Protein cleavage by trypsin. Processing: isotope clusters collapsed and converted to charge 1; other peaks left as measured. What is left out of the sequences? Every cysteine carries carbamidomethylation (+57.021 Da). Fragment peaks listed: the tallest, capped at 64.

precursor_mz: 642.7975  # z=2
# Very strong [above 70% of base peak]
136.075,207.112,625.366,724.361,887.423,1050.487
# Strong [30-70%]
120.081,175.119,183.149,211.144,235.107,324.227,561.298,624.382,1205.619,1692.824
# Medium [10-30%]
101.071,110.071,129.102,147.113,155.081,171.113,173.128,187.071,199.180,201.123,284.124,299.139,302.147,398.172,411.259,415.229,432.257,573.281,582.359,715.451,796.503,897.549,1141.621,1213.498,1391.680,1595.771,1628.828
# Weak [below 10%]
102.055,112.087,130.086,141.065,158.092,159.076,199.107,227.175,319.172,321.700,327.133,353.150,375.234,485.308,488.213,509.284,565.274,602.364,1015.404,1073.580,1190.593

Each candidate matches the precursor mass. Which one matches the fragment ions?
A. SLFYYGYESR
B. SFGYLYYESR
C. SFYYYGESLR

Answer: C

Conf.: 99%
Annotation:
* 175.119 = y1
* 375.234 = y3
* 561.298 = y5
* 724.361 = y6
* 887.423 = y7
* 1050.487 = y8
* 235.107 = b2
* 398.172 = b3
* 158.092 = y1-NH3
* 207.112 = a2
* 159.076 = int(GE-CO)
* 173.128 = int(SL-CO)
* 187.071 = int(GE)
* 201.123 = int(SL)
* 299.139 = int(YY-CO)
* 327.133 = int(YY)
* 102.055 = immonium E
* 112.087 = immonium R-NH3
* 120.081 = immonium F
* 136.075 = immonium Y